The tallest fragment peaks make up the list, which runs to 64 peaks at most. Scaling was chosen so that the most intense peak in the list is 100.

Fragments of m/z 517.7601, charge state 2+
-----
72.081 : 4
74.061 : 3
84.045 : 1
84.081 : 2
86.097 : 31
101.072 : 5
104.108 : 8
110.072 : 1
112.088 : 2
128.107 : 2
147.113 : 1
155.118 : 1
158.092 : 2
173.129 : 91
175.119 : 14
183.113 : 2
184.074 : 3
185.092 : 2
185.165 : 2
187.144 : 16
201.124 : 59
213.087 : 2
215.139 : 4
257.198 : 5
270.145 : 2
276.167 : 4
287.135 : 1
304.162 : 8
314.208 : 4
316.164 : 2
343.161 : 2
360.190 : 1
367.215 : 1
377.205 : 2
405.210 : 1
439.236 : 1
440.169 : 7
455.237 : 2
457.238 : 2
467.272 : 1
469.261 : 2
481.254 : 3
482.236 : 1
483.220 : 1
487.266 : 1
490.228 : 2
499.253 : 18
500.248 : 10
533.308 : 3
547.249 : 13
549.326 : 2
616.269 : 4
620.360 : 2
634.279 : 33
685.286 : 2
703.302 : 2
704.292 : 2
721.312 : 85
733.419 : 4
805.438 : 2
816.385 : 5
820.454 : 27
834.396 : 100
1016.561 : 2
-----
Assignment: TVISSGGEER
Conf.: near certain, 99%
Other contenders: none in contention
PTMs: none | Elemental formula: C41H71N13O18 | Theoretical neutral mass: 1033.5040 Da | Mass error: +1.6 ppm | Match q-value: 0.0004 | Source protein: Histone-lysine N-methyltransferase 2A (KMT2A, Q03164) | Location: 2687-2696 | Organism: Homo sapiens | Order not shown by the fragments: T1-V2, G7-E8
Labelled peaks: 175.12 is y1 | 304.16 is y2 | 490.23 is y4 | 547.25 is y5 | 634.28 is y6 | 721.31 is y7 | 834.40 is y8 | 201.12 is b2 | 314.21 is b3 | 158.09 is y1-NH3 | 287.14 is y2-NH3 | 616.27 is y6-H2O | 703.30 is y7-H2O | 704.29 is y7-NH3 | 816.39 is y8-H2O | 183.11 is b2-H2O | 74.06 is a1 | 173.13 is a2 | 72.08 is immonium V | 84.05 is immonium E-H2O | 86.10 is immonium L/I | 112.09 is immonium R-NH3

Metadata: Source organism: Homo sapiens. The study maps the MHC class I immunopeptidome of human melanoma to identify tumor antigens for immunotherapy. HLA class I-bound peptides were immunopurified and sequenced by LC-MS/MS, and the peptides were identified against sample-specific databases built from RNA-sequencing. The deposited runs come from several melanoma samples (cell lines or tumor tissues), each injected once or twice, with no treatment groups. Conditions of this sample: extract: MHC class I immunoprecipitated peptides. Undigested sample; no protease applied. Spectrometer: orbitrap.